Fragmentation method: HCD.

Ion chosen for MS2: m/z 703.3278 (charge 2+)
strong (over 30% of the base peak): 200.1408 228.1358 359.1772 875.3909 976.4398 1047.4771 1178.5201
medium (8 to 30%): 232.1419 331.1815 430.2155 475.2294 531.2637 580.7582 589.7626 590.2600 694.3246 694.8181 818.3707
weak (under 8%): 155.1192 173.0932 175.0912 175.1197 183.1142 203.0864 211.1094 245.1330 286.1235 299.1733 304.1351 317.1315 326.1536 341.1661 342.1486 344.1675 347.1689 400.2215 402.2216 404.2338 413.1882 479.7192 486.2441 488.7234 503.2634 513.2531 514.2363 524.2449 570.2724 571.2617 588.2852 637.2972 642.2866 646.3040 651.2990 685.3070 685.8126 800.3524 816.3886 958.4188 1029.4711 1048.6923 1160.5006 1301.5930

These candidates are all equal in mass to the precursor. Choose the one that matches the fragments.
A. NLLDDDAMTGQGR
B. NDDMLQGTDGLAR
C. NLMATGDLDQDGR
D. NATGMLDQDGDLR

Answer: C

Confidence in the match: high, 99%
What each peak is: 173.0932: int(AT), 175.0912: int(MA-CO), 175.1197: y1, 200.1408: a2, 203.0864: int(MA), 211.1094: b2-NH3, 228.1358: b2, 232.1419: y2, 245.1330: int(LM), 286.1235: int(MAT-H2O), 304.1351: int(MAT), 331.1815: a3, 341.1661: b3-H2O, 342.1486: b3-NH3, 347.1689: y3, 359.1772: b3, 402.2216: a4, 413.1882: b4-NH3, 430.2155: b4, 475.2294: y4, 479.7192: y9-H2O²⁺, 488.7234: y9²⁺, 513.2531: b5-H2O, 514.2363: b5-NH3, 524.2449: y10²⁺, 531.2637: b5, 570.2724: b6-H2O, 571.2617: b6-NH3, 580.7582: y11-H2O²⁺, 588.2852: b6, 589.7626: y11²⁺, 590.2600: y5, 637.2972: y12-H2O²⁺, 646.3040: y12²⁺, 685.3070: b7-H2O, 694.3246: parent-H2O²⁺, 694.8181: parent-NH3²⁺, 800.3524: y7-H2O, 818.3707: y7, 875.3909: y8, 976.4398: y9, 1029.4711: y10-H2O, 1047.4771: y10, 1160.5006: y11-H2O, 1178.5201: y11